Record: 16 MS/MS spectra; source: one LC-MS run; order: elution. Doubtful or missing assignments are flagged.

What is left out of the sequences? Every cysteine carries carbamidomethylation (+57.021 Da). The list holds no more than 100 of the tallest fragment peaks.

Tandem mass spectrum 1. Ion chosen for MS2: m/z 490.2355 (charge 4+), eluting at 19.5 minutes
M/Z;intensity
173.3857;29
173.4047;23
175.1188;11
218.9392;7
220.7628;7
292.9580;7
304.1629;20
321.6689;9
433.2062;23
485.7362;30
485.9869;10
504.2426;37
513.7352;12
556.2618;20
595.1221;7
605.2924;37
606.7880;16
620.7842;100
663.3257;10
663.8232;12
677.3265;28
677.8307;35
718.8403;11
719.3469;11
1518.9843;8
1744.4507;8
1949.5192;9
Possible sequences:
1. VDRRDPNEEQ(deam)LTAQ(deam)ER (high)
Error: -0.4 ppm
Bond coverage: 8 of 15
Identified fragments:
y1 +R 175.1188
y2 +E 304.1629
y3 +Q(deam) 433.2062
y4 +A 504.2426
y5 +T 605.2924
b5++ 321.6689
b9++ 556.2618
b10++ +Q(deam) 620.7842
b11++ +L 677.3265
b12-H2O++ 718.8403
parent-H2O++++ 485.7362
parent-H2O++++ M+1 485.9869
b11++ M+1 677.8307
b12-H2O++ M+1 719.3469

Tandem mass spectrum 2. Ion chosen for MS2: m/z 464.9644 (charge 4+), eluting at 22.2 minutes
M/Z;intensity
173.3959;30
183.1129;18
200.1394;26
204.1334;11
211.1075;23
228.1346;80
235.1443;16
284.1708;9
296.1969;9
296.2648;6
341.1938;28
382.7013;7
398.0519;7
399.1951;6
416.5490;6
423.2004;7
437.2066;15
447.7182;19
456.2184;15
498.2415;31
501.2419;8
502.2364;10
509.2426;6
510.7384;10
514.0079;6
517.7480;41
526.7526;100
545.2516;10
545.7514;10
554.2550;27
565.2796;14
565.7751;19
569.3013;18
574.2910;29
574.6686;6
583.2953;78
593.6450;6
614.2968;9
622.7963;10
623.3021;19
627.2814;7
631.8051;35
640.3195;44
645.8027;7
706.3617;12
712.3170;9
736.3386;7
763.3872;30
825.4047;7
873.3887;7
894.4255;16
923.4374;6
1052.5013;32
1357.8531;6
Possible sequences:
1. RTFW(ox)EHFSYSTDHK (very low)
Identified fragments:
y2 +HK 284.1708
y3 +D 399.1951
b5 736.3386
b6 +H 873.3887
b6++ 437.2066
b7++ +F 510.7384
b8++ +S 554.2550
b8-H2O++ 545.2516
b8-NH3++ 545.7514
b9-NH3++ 627.2814

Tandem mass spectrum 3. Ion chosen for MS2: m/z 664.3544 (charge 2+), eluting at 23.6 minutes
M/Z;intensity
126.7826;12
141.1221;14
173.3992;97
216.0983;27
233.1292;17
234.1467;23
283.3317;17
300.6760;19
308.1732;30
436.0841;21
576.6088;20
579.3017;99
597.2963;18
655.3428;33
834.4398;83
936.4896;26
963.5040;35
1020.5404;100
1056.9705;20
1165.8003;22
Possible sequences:
1. VAHGPTQ(deam)AFLASK (moderate)
Identified fragments:
y2 +SK 234.1467
y9 963.5040
y10 +G 1020.5404
y11++ +H 579.3017
b3 +VAH 308.1732
parent-H2O++ 655.3428

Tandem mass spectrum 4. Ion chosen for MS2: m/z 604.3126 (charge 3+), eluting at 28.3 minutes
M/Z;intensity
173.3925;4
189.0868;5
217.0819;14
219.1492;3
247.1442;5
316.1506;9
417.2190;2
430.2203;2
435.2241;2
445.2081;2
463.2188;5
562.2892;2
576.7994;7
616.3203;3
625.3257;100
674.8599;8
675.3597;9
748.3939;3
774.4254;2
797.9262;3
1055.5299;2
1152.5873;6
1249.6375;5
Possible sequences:
1. GLEYLVEQ(deam)GFVTTPTR (low)
Identified fragments:
y12++ 674.8599
b4 463.2188
b6 +LV 675.3597
b4-H2O 445.2081
a4 435.2241

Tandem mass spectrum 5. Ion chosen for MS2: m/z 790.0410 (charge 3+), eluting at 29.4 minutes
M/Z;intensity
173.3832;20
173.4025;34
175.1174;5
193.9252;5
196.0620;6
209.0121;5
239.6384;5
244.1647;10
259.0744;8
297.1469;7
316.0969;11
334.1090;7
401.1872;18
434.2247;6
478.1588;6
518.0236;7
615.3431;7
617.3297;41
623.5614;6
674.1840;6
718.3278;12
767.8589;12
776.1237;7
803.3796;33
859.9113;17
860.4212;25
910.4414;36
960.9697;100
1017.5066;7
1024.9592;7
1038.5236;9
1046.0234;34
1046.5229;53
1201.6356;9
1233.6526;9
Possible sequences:
1. EM(ox)GITTIAVYSDADRDAMHVR with an M+1 precursor (high)
Bond coverage: 9 of 20
Identified fragments:
y1 +R 175.1174
y12++ 718.3278
y13++ +V 767.8589
y14++ +A 803.3796
y15++ +I 859.9113
y16++ +T 910.4414
y17++ +T 960.9697
y18++ +I 1017.5066
y19++ +G 1046.0234
b3 +EM(ox)G 334.1090
y7-NH3++ 434.2247
b2-H2O 259.0744
b3-H2O 316.0969
y19++ M+1 1046.5229

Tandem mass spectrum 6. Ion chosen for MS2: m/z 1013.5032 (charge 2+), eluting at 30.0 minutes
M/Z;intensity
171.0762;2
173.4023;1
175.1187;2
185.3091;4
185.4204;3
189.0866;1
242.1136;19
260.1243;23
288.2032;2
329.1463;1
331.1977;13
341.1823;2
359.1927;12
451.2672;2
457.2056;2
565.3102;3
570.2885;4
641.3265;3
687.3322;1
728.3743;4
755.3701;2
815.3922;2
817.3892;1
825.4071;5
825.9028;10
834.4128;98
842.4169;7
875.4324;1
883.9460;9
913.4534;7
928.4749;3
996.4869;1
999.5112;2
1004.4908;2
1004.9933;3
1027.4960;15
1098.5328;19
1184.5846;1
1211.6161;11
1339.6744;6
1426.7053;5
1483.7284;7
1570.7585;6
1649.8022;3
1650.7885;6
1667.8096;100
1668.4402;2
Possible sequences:
1. TSAVPSGSQLANANYNYIR (very high)
Error: +0.1 ppm
Bond coverage: 17 of 18
Identified fragments:
y1 +R 175.1187
y2 +I 288.2032
y3 +Y 451.2672
y4 +N 565.3102
y5 +Y 728.3743
y6 +N 842.4169
y7 +A 913.4534
y8 +N 1027.4960
y9 +A 1098.5328
y10 +L 1211.6161
y11 +Q 1339.6744
y12 +S 1426.7053
y13 +G 1483.7284
y14 +S 1570.7585
y15 +P 1667.8096
y15++ 834.4128
y16++ +V 883.9460
b2 +TS 189.0866
b3 +A 260.1243
b4 +V 359.1927
b8 687.3322
b9 +Q 815.3922
b10 +L 928.4749
b11 +A 999.5112
b13 +NA 1184.5846
y15-H2O 1649.8022
y15-NH3 1650.7885
y15-H2O++ 825.4071
y15-NH3++ 825.9028
y16-NH3++ 875.4324
b2-H2O 171.0762
b3-H2O 242.1136
b4-H2O 341.1823
a4 331.1977
parent-H2O++ 1004.4908
parent-NH3++ 1004.9933
PSGS internal 329.1463
PSGSQ internal 457.2056
PSGSQL internal 570.2885

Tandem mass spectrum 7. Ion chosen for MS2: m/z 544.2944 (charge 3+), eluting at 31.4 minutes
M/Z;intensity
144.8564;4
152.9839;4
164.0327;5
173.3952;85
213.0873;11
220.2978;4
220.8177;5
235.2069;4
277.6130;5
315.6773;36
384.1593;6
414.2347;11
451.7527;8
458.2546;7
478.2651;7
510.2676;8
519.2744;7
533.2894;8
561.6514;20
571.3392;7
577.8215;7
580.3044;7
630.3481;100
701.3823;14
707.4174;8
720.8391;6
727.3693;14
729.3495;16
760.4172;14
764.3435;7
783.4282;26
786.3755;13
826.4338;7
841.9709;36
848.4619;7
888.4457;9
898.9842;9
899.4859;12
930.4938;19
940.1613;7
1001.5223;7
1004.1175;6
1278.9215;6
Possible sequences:
1. LKTDIPDFAPGDTLK (high)
Error: -0.0 ppm
Bond coverage: 6 of 14
Identified fragments:
y5 533.2894
y6 +P 630.3481
y6++ 315.6773
y7 +A 701.3823
y8 +F 848.4619
b4 458.2546
b5 +I 571.3392
b7 +PD 783.4282
b8 +F 930.4938
b9 +A 1001.5223

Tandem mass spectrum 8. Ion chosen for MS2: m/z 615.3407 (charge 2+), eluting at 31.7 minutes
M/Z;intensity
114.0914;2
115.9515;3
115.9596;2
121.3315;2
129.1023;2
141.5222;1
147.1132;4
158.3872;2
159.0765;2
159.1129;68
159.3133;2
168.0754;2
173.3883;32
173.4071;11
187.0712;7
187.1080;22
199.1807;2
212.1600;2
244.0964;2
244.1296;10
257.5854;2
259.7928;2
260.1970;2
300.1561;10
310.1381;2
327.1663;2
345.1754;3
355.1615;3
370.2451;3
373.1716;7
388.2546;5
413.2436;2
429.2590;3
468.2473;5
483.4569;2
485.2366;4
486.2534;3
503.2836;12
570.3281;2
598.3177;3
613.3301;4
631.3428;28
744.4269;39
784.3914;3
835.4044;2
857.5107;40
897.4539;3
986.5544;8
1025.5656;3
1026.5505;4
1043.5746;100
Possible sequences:
1. SVGELIQN(deam)QLK (very high)
Error: +0.4 ppm
Bond coverage: 9 of 10
Identified fragments:
y1 +K 147.1132
y2 +L 260.1970
y3 +Q 388.2546
y4 +N(deam) 503.2836
y5 +Q 631.3428
y6 +I 744.4269
y7 +L 857.5107
y7++ 429.2590
y8 +E 986.5544
y9 +G 1043.5746
b2 +SV 187.1080
b3 +G 244.1296
b4 +E 373.1716
b5 +L 486.2534
y1-H2O 129.1023
y3-H2O 370.2451
y9-H2O 1025.5656
y9-NH3 1026.5505
b4-H2O 355.1615
b5-H2O 468.2473
a2 159.1129
a4 345.1754
GE-CO internal 159.0765
GE internal 187.0712
GEL internal 300.1561
GELI internal 413.2436
IQN(deam)Q internal 485.2366

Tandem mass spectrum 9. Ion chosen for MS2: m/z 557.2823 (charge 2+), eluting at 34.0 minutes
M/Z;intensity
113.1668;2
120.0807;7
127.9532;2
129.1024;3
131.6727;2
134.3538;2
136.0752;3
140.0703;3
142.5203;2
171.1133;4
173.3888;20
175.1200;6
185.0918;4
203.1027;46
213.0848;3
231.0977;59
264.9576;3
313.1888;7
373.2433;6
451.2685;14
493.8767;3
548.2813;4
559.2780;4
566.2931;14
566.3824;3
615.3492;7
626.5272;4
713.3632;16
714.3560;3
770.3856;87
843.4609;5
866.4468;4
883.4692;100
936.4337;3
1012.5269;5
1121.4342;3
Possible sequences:
1. TELGFDYLR (very high)
Error: -0.2 ppm
Bond coverage: 7 of 8
Identified fragments:
y1 +R 175.1200
y3 +YL 451.2685
y4 +D 566.2931
y5 +F 713.3632
y6 +G 770.3856
y7 +L 883.4692
y8 +E 1012.5269
b2 +TE 231.0977
b5 +LGF 548.2813
y7-NH3 866.4468
b2-H2O 213.0848
a2 203.1027
LG internal 171.1133
immonium F 120.0807
immonium Y 136.0752

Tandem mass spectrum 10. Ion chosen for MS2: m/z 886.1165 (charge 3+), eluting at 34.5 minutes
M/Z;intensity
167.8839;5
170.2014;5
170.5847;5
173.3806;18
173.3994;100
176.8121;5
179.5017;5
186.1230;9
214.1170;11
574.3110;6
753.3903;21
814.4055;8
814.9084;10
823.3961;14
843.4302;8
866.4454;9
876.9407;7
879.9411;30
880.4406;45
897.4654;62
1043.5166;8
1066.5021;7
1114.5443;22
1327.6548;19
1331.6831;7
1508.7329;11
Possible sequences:
1. GAGPDKDYVYLDLTHLPPEQIDAK with an M+1 precursor (low)
Identified fragments:
y5 574.3110
y8 +PPE 897.4654
b10 1066.5021
b14 1508.7329
b15++ +H 823.3961
b16++ +L 879.9411
y8-NH3 880.4406
b15-H2O++ 814.4055
b15-H2O++ M+1 814.9084

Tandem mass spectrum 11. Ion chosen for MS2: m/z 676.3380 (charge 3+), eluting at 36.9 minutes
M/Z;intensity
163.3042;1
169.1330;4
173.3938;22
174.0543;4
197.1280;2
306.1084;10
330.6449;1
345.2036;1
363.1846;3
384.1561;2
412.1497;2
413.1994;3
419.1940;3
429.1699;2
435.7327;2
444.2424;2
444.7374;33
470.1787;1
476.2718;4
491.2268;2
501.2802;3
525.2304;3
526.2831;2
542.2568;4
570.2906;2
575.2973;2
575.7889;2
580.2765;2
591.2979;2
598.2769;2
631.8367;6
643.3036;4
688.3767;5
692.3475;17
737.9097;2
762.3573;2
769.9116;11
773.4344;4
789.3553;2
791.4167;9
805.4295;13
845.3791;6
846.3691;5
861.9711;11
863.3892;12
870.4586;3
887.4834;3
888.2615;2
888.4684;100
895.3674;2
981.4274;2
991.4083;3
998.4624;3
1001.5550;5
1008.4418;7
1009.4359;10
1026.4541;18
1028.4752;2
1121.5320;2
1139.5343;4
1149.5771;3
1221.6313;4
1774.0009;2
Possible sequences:
1. AGN(deam)NAITYGYLPVTDLSQ(deam)K (moderate)
2. AGNN(deam)AITYGYLPVTDLSQ(deam)K (very low)
The doubt is over which residue is modified.
Identified fragments (best match):
y3 +SQ(deam)K 363.1846
y4 +L 476.2718
y5 +D 591.2979
y6 +T 692.3475
y7 +V 791.4167
y8 +P 888.4684
y8++ 444.7374
y9 +L 1001.5550
y9++ 501.2802
y11 +GY 1221.6313
b5 429.1699
b6 +I 542.2568
b7 +T 643.3036
b9 +YG 863.3892
b10 +Y 1026.4541
b11 +L 1139.5343
y8-H2O 870.4586
y8-H2O++ 435.7327
b5-NH3 412.1497
b6-NH3 525.2304
b9-H2O 845.3791
b9-NH3 846.3691
b10-H2O 1008.4418
b10-NH3 1009.4359
b11-H2O 1121.5320
a10 998.4624
PV-CO internal 169.1330
PV internal 197.1280
YGY internal 384.1561
PVTDL internal 526.2831

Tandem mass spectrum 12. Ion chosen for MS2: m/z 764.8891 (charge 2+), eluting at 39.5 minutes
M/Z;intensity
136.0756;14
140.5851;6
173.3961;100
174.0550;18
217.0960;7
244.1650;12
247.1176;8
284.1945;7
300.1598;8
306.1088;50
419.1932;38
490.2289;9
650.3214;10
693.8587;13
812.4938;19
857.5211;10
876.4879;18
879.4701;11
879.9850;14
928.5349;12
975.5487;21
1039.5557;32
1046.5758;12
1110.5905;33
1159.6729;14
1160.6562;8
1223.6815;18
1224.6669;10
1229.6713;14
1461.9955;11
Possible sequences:
1. SW(diox)LAYLLM(ox)GTTPK (high)
Error: -0.4 ppm
Bond coverage: 6 of 12
Identified fragments:
y2 +PK 244.1650
y6 650.3214
y8 +LL 876.4879
y9 +Y 1039.5557
y10 +A 1110.5905
y11 +L 1223.6815
b2 +SW(diox) 306.1088
b3 +L 419.1932
b4 +A 490.2289
b7 +YLL 879.4701
y8-CH4SO 812.4938
y9-CH4SO 975.5487
y11-CH4SO 1159.6729
immonium Y 136.0756

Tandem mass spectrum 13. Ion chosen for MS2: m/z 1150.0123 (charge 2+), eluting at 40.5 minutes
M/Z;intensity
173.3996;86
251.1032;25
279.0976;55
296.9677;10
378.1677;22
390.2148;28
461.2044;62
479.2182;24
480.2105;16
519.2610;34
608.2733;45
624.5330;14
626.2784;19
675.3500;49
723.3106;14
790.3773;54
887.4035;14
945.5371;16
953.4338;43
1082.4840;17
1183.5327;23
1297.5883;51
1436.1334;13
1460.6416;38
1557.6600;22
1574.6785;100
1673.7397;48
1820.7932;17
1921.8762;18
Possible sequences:
1. DYVTFVNYNTEYN(deam)GVEWGK (very high)
Error: -0.7 ppm
Bond coverage: 14 of 18
Identified fragments:
y3 +WGK 390.2148
y4 +E 519.2610
y6 +GV 675.3500
y7 +N(deam) 790.3773
y8 +Y 953.4338
y9 +E 1082.4840
y10 +T 1183.5327
y11 +N 1297.5883
y12 +Y 1460.6416
y13 +N 1574.6785
y14 +V 1673.7397
y15 +F 1820.7932
y16 +T 1921.8762
b2 +DY 279.0976
b3 +V 378.1677
b4 +T 479.2182
b5 +F 626.2784
y13-NH3 1557.6600
b4-H2O 461.2044
b5-H2O 608.2733
a2 251.1032

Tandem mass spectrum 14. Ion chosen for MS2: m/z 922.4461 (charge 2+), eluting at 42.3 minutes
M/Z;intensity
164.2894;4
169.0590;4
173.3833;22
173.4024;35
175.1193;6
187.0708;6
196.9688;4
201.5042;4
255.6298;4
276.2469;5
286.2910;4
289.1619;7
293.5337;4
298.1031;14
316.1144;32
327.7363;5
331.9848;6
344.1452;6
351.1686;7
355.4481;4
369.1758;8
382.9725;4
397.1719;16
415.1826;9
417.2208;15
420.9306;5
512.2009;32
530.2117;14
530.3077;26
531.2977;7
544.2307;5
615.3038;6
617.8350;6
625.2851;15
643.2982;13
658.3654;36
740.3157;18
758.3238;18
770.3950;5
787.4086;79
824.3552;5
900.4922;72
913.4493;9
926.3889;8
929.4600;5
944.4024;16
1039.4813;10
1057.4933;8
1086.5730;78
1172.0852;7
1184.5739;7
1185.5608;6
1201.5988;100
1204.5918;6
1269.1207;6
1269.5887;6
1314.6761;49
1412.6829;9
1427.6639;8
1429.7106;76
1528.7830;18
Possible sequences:
1. EGEVDLDWLQ(deam)QLQNR (high)
Error: +1.5 ppm
Bond coverage: 13 of 14
Identified fragments:
y1 +R 175.1193
y2 +N 289.1619
y3 +Q 417.2208
y4 +L 530.3077
y5 +Q 658.3654
y6 +Q(deam) 787.4086
y7 +L 900.4922
y8 +W 1086.5730
y9 +D 1201.5988
y10 +L 1314.6761
y11 +D 1429.7106
y12 +V 1528.7830
b2 +EG 187.0708
b3 +E 316.1144
b4 +V 415.1826
b5 +D 530.2117
b6 +L 643.2982
b7 +D 758.3238
b8 +W 944.4024
b9 +L 1057.4933
b12 +Q(deam)QL 1427.6639
y9-NH3 1184.5739
y11-NH3 1412.6829
b2-H2O 169.0590
b3-H2O 298.1031
b4-H2O 397.1719
b5-H2O 512.2009
b6-H2O 625.2851
b7-H2O 740.3157
b8-H2O 926.3889
b9-H2O 1039.4813
a6 615.3038
parent-H2O++ 913.4493
EVD internal 344.1452

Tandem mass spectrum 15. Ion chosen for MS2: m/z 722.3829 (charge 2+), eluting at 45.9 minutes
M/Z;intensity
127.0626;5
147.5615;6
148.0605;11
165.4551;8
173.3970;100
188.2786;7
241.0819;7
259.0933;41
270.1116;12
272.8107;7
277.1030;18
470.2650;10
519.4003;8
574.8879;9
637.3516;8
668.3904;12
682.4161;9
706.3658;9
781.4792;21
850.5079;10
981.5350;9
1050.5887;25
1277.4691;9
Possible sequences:
1. VLGALDLVAESVEE (high)
Error: +0.6 ppm
Bond coverage: 4 of 13
Identified fragments:
y1 +E 148.0605
y2 +E 277.1030
b7 682.4161
b8 +V 781.4792
y2-H2O 259.0933
b11-H2O 1050.5887

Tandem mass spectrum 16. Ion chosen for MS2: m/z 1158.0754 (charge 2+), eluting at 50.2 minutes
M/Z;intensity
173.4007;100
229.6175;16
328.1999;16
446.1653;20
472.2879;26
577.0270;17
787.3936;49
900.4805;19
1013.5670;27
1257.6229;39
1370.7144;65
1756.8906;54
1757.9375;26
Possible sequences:
1. MADQISDAILDEILAQ(deam)DPISR (high)
Error: +0.0 ppm
Bond coverage: 8 of 20
Identified fragments:
y4 472.2879
y7 +AQ(deam)D 787.3936
y8 +L 900.4805
y9 +I 1013.5670
y11 +DE 1257.6229
y12 +L 1370.7144
y16 1756.8906
b4 446.1653

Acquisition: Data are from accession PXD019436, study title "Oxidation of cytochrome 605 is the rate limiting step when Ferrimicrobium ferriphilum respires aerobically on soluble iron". Derived from Ferrimicrobium acidiphilum DSM 19497. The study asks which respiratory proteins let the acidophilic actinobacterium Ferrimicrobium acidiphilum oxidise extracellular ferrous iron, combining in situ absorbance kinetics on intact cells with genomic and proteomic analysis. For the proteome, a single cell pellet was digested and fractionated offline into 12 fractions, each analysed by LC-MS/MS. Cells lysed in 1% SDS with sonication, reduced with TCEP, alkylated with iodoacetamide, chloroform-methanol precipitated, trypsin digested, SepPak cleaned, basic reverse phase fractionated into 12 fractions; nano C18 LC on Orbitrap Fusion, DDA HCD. Conditions of this sample: run type: fraction series; strain: DSM 19497; material: cells; fraction: basic reverse phase fraction 09. Enzyme used for proteolysis: trypsin. Fragment spectra were generated by HCD and measured on Orbitrap Fusion.